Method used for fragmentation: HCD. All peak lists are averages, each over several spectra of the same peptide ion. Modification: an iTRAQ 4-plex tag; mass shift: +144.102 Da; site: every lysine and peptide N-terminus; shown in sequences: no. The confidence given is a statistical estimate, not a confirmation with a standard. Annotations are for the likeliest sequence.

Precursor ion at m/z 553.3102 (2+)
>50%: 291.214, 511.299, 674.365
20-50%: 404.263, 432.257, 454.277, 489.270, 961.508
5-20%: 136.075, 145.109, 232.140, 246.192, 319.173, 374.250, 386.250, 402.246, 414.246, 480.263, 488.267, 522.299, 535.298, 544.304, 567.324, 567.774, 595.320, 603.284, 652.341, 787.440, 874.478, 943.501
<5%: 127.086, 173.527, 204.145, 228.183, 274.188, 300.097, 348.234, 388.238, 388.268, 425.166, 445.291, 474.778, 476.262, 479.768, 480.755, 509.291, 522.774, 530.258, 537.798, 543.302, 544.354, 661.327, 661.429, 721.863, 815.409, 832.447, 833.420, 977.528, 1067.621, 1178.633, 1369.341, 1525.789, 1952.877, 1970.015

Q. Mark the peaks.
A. y1+ 291.21, y2+ 454.28, y3+ 511.30, y4+ 674.37, y5+ 787.44, y6+ 874.48, b1+ 232.14, b2+ 319.17, b3+ 432.26, b4+ 595.32, b5+ 652.34, b6+ 815.41, y1-NH3+ 274.19, b3-H2O+ 414.25, a1+ 204.15, a3+ 404.26, a4+ 567.32, precursor-H2O++ 544.30, Imm-Y 136.08, whole tag 145.11

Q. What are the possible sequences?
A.
1. SSLYGYK, probability 99%

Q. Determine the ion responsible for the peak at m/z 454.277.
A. Peak m/z 454.277 -> y2+: the last 2 residues (YK), charge 1+.